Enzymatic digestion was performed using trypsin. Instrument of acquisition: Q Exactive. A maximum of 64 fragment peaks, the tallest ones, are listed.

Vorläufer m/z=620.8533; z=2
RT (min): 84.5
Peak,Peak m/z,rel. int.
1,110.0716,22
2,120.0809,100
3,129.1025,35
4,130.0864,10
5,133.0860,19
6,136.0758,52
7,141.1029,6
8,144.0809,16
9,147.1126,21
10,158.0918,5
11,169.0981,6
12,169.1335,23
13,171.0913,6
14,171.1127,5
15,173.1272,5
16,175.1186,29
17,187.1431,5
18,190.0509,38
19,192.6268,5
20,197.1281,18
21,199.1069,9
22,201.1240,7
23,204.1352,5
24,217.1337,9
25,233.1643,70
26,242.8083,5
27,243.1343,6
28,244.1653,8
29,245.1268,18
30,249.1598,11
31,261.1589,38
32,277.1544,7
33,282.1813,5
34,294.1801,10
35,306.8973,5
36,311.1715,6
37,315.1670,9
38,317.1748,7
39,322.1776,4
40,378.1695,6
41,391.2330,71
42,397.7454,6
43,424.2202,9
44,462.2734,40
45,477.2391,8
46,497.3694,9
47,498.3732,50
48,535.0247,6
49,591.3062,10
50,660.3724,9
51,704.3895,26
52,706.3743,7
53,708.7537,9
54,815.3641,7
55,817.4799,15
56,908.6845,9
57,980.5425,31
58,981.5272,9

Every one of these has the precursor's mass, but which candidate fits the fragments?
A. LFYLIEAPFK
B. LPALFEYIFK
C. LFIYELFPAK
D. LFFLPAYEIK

Selected: A, LFYLIEAPFK. Totals of matched b and y ions: 10 for A, 3 for B, 5 for C and 4 for D.

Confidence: very strong, 99%
Fragment assignments:
  120.0809 imm(F)
  391.2330 y3
  233.1643 a2
  136.0758 imm(Y)
  462.2734 y4
  261.1589 b2
  129.1025 y1-H2O
  980.5425 y8
  704.3895 y6
  147.1126 y1
  245.1268 int. PF
  817.4799 y7
  591.3062 y5
  130.0864 y1-NH3
  294.1801 y2
  217.1337 int. PF-CO
  424.2202 b3
  277.1544 y2-NH3
  169.0981 int. AP
  243.1343 int. IE
  141.1029 int. AP-CO